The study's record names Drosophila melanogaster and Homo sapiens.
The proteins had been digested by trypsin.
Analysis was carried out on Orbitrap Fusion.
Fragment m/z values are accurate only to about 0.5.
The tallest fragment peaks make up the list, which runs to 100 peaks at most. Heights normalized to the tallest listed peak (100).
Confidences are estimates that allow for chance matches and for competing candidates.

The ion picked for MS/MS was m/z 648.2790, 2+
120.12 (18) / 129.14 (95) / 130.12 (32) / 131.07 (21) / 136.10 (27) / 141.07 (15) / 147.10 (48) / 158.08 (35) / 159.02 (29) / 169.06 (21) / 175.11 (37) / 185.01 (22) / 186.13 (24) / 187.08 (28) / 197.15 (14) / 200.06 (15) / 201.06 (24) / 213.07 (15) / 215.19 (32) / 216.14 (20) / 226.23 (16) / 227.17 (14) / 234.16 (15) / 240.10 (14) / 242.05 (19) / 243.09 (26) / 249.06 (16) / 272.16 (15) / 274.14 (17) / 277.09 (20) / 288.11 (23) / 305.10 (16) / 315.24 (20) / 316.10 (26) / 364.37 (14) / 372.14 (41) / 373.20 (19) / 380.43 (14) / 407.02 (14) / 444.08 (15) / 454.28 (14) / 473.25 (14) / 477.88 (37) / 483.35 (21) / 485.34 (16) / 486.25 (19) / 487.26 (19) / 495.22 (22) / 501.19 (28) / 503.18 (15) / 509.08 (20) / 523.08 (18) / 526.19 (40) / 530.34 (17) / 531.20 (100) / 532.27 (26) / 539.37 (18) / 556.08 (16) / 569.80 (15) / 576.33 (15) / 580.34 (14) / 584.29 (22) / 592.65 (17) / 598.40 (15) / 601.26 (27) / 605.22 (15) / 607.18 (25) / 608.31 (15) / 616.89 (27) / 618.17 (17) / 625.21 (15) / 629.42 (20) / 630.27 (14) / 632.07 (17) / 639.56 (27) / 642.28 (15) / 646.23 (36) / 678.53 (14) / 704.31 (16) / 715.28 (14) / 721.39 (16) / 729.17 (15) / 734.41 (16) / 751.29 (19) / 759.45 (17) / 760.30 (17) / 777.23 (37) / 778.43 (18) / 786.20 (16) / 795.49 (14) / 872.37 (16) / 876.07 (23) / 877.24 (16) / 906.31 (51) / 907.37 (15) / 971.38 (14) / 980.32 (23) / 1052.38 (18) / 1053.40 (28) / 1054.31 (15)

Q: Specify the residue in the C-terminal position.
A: K, lysine.

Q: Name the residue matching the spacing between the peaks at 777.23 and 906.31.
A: Measured gap 129.08 versus residue mass 129.04: a match to glutamate (E).

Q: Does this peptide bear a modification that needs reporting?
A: Yes. Modification(s): oxidation on M3.

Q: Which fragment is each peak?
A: y(1) 147.10, y(3) 305.10, y(5) 531.20, y(6) 646.23, y(7) 777.23, y(8) 906.31, y(9) 1053.40, b(2) 243.09, y(2)-H2O 200.06, y(2)-NH3 201.06, y(3)-NH3 288.11, b(3)-H2O 372.14, b(4)-H2O 501.19, a(2) 215.19, y(5) isotope 532.27, y(8) isotope 907.37, y(9) isotope 1054.31

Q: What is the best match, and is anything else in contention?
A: ELM(+15.99)EMDPESAK - secure

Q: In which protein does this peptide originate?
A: LD46502p (qkr58E-3, Q95TJ8, Drosophila melanogaster), residues 197 to 207.

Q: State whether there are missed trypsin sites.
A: Missed cleavages: none.

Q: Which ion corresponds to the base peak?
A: m/z 531.20 is assigned as y(5), that is, the last 5 residues (PESAK), charge 1+.

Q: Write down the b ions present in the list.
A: b2.